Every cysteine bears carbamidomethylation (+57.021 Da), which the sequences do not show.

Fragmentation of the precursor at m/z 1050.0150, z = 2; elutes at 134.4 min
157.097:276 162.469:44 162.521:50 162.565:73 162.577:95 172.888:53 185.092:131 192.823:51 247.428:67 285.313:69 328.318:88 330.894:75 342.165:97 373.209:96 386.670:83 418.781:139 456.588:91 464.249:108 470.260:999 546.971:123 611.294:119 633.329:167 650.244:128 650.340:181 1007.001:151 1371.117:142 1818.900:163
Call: SPPSLTDDLYTLYYPPEK
How sure: low
Neutral mass: 2098.015 Da
Ion assignments: y(3) at 373.209 | y(4) at 470.260 | y(5) at 633.329 | b(2) at 185.092 | b(5)-H2O at 464.249 | a(2) at 157.097

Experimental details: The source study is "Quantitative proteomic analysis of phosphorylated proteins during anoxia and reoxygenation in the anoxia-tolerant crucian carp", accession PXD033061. The sample was sourced from Carassius carassius. For digestion, trypsin was used. The instrument used was Q Exactive.